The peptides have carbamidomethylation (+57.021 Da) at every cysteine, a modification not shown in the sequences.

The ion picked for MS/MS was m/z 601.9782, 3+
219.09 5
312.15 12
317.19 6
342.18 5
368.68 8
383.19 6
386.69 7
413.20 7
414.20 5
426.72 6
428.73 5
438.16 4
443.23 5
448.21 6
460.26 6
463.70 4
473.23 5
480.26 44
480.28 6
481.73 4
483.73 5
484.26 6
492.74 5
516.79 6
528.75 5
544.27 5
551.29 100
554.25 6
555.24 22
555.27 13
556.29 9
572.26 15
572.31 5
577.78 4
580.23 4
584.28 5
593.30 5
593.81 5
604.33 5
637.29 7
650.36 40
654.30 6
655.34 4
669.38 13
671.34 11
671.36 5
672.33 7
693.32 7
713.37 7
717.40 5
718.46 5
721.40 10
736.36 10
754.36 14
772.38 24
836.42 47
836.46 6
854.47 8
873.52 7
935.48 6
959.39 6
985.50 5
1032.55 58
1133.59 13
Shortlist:
1. VETNGAVTPVDAVAYAAR (0.99)
Chemical formula: C78H126N22O27 | Calculated mass: 1802.9163 Da | Share of listed intensity explained: 63%
Ions assigned: 312.15 b3-H2O, 317.19 y3, 383.19 int(PVDA), 413.20 int(TPVD), 480.26 y4, 544.27 a6, 551.29 y5, 554.25 b6-H2O, 555.24 b6-NH3, 572.26 b6, 650.36 y6, 654.30 b7-NH3, 671.34 b7, 721.40 y7, 754.36 b8-H2O, 772.38 b8, 836.42 y8, 935.48 y9, 1032.55 y10, 1133.59 y11

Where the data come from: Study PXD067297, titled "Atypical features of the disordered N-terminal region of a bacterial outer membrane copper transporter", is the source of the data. Sample: Caulobacter vibrioides NA1000. Experimental condition: strain: NA1000; medium: PYE. Peptides were generated by digestion with trypsin. The instrument was timsTOF Pro.